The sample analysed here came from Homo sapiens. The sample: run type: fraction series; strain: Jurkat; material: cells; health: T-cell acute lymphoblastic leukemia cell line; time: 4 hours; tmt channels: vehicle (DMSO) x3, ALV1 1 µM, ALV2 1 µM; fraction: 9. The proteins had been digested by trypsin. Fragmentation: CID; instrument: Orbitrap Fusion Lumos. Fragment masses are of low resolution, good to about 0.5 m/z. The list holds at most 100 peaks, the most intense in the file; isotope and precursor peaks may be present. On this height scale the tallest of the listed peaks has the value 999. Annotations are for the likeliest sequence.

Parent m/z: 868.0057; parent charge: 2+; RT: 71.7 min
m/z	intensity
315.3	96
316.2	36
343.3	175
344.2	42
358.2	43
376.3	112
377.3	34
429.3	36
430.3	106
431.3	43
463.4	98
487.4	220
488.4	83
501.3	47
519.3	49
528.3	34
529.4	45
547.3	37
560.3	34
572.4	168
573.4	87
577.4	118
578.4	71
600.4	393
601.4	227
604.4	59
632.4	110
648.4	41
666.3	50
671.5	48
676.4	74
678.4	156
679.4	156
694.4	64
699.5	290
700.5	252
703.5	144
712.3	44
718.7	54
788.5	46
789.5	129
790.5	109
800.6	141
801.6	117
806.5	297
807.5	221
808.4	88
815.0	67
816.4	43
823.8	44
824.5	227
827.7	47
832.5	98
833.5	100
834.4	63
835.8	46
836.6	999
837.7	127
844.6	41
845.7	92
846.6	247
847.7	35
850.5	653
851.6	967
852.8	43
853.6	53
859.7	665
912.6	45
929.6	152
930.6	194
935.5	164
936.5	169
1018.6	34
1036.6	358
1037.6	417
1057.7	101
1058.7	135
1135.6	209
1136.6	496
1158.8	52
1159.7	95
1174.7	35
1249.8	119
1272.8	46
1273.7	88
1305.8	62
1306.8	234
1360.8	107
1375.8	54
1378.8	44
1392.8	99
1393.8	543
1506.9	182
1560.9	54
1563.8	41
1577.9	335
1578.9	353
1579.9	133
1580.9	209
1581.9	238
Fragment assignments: 315.3 = a(1), 343.3 = b(1), 376.3 = y(1), 377.3 = y(1)+i, 430.3 = b(2), 431.3 = b(2)+i, 463.4 = y(2), 487.4 = b(3), 488.4 = b(3)+i, 560.3 = y(3)-NH3, 572.4 = a(4), 577.4 = y(3), 600.4 = b(4), 671.5 = a(5), 678.4 = y(4), 699.5 = b(5), 788.5 = y(5)-H2O, 789.5 = y(5)-NH3, 800.6 = b(6), 806.5 = y(5), 912.6 = b(7)-NH3, 929.6 = b(7), 935.5 = y(6), 1018.6 = y(7)-H2O, 1036.6 = y(7), 1057.7 = b(8), 1135.6 = y(8), 1158.8 = b(9), 1272.8 = b(10), 1305.8 = y(10), 1375.8 = y(11)-NH3, 1392.8 = y(11)
Peptide: (tmt)-LSGIVTEQTNSK(tmt)
Chance of being right: 0.99
Elemental formula: C69[13C]8H133N17[15N]2O25; Calculated monoisotopic mass: 1733.9929 Da; Precursor mass error: +2.3 ppm; Matched intensity: 27%; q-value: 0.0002; Protein: DmX-like protein 2 (DMXL2, Q8TDJ6)